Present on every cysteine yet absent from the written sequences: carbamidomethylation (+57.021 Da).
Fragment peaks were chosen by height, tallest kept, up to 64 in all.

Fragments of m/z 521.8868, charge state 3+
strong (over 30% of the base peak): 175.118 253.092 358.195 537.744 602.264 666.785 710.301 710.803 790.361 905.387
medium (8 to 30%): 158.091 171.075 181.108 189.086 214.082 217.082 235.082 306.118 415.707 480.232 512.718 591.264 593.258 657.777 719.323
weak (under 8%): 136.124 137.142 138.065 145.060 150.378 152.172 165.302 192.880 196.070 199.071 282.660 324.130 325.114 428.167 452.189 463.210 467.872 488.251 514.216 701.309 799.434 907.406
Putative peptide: GSSEEDEDARTPDR (high)
Calculated mass: 1562.6445 Da
Precursor error: -3.8 ppm
Bond coverage: 9 of 13
Taxon: Homo sapiens
Peak identities: 175.118 [y1], 488.251 [y4], 358.195 [y6++], 415.707 [y7++], 480.232 [y8++], 537.744 [y9++], 602.264 [y10++], 666.785 [y11++], 710.301 [y12++], 145.060 [b2], 158.091 [y1-NH3], 593.258 [y10-H2O++], 657.777 [y11-H2O++], 214.082 [b3-H2O], 189.086 [int. SE-CO], 199.071 [int. SE-H2O], 217.082 [int. SE], 710.803 [y12++ M+1]

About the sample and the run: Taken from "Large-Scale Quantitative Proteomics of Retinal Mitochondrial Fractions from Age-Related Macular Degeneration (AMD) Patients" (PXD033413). Origin (species): Homo sapiens. The sample: material: retinal pigment epithelium, organelle-enriched fraction; clinical group: early AMD (Minnesota Grading System stage 2). Proteolytic enzyme: trypsin. Measurements were performed with Orbitrap Fusion Lumos as the instrument.